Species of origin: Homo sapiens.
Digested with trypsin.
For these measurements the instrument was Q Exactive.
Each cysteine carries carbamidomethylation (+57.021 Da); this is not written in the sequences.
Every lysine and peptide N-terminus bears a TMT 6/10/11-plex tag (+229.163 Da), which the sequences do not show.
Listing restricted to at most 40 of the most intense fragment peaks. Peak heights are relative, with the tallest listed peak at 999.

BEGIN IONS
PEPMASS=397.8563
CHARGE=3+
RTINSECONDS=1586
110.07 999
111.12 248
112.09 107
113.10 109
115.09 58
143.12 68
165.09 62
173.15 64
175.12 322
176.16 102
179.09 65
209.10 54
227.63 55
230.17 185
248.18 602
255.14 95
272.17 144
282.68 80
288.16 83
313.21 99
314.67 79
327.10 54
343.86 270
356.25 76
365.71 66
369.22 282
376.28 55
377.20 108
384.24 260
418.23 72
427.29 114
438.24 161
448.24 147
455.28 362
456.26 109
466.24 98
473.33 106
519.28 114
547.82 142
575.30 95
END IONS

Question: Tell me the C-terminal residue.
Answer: Arginine (R).

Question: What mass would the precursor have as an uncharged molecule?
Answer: A neutral mass of 1190.547 Da follows from (m/z − 1.00728) × 3.

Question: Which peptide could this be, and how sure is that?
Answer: M[Oxidation]AAHS[Phospho]PPR
Confidence: very strong, 99%

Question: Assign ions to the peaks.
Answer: H immonium (110.07); R-NH3 immonium (112.09); y1 (175.12); int AH (209.10); whole tag (230.17); y2-NH3 (255.14); y2 (272.17); y5-H3PO4++ (288.16); y3 (369.22); b1 (377.20); b2-CH4SO (384.24); y4-H3PO4 (438.24); b2 (448.24); b3-CH4SO (455.28); b3 (519.28); y5-H3PO4 (575.30)

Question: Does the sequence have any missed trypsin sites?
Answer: Missed sites: 0.

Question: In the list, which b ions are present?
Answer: b1, b2 and b3.

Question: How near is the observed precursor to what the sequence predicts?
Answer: The expected m/z is 397.8563, making the error 0.0 ppm.

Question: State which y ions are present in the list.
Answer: y1, y2 and y3.